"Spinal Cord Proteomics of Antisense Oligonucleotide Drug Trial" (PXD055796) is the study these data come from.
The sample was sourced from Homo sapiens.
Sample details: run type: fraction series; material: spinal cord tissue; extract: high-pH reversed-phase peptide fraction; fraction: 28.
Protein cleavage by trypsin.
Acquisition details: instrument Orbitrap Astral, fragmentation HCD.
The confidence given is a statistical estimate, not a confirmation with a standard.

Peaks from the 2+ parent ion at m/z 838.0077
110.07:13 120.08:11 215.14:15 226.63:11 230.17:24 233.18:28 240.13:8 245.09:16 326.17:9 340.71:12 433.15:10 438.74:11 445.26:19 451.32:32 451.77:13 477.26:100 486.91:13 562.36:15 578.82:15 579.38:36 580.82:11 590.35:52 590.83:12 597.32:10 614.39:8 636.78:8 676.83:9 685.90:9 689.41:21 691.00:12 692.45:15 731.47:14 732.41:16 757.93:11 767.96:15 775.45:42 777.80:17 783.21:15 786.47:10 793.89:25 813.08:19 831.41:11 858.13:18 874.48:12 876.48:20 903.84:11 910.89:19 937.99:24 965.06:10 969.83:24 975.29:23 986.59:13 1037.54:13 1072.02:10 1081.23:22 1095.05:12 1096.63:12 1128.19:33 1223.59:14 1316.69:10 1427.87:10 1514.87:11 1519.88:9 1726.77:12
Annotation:
m/z 120.08: imm F
m/z 451.32: y1
m/z 477.26: b2
m/z 579.38: y2
m/z 590.35: b3
m/z 689.41: b4
m/z 692.45: y3
m/z 986.59: y5
m/z 1096.63: b7
Peptide call: (tmtpro)-GDIVFFLQK(tmtpro)
Certainty: very high
Close rivals: -
Chemical formula: C68[13C]14H129N13[15N]4O19 | Intensity explained: 26% | Cleavages seen: 6 of 8 | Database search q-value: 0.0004 | Taxon: Homo sapiens | Stretches of unproven order: G1-D2